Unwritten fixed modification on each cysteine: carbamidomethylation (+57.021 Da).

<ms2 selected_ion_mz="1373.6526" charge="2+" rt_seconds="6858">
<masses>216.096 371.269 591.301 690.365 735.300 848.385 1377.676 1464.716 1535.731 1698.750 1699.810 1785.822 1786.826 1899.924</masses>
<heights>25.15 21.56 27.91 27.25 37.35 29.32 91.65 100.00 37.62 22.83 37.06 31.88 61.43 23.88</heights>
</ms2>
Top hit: SQFEQDILSYASPSTSDSIVDLESK
P(correct): 90%
Elemental formula: C118H184N28O47; Theoretical neutral mass: 2745.2869 Da; Precursor mass error: +1.4 ppm; Bond coverage: 9 of 24; Stretches of unproven order: S1-Q2, F3-D6, S9-Y10, P13-I19, D21-K25
What each peak is:
1464.72  y14+
1377.68  y13+
1786.83  y17+ 13C
1535.73  y15+
735.30  b6+
1785.82  y17+
848.39  b7+
591.30  y5+
690.37  y6+
216.10  b2+

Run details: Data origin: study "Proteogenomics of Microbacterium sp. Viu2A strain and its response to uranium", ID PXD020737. The sample analysed here came from Microbacterium sp. The sample: strain: Viu2A. The peptides result from digestion with trypsin. Mass spectrometer used: Q Exactive HF.